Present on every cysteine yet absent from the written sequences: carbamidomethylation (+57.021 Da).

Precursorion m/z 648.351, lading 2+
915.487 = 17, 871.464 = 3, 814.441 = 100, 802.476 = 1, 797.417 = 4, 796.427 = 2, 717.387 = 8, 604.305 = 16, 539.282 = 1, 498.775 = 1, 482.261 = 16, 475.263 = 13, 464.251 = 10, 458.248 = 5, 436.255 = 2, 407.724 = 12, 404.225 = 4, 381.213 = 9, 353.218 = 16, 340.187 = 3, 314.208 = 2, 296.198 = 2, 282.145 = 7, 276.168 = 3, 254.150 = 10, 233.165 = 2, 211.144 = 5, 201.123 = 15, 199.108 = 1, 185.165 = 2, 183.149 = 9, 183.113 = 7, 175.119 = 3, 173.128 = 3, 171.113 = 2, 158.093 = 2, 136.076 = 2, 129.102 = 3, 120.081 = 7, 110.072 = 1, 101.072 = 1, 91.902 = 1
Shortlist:
1) (pyro)-QGIVTPIEAQTR (99%)
Formula: C56H94N16O19 | Monoisotopic mass: 1294.6881 Da | Backbone bonds with an ion: 9 of 11 | Source protein: RNA-binding protein 10 (RBM10, P98175) | Protein's organism: Homo sapiens | Order not shown by the fragments: Q1-I3
Interpreted peaks: y1 = 175.12, y2 = 276.17, y3 = 404.23, y4 = 475.26, y5 = 604.31, y6 = 717.39, y7 = 814.44, y7^2+ = 407.72, y8 = 915.49, y8^2+ = 458.25, b3 = 282.15, b4 = 381.21, b5 = 482.26, y1-NH3 = 158.09, y7-H2O = 796.43, y7-NH3 = 797.42, y9-H2O^2+ = 498.78, b5-H2O = 464.25, a3 = 254.15, a4 = 353.22, internal GI = 171.11, internal VT-CO = 173.13, internal VT-H2O = 183.11, internal PI-CO = 183.15, internal TP = 199.11, internal VT = 201.12, internal PI = 211.14, internal IVT-H2O = 296.20, internal IVT = 314.21, internal PIE = 340.19, internal PIEAQ = 539.28, Imm-Q = 101.07

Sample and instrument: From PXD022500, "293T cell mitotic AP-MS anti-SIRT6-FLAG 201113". The sample was sourced from Homo sapiens. Sample details: strain: HEK293T; material: cells; treatment: paclitaxel (mitotic arrest); time: mitosis; medium: DMEM with 10% fetal bovine serum; extract: anti-FLAG immunoprecipitation, in-gel digest. The digesting enzyme was trypsin. The peptide ions were fragmented by HCD; the mass spectrometer was Q Exactive HF.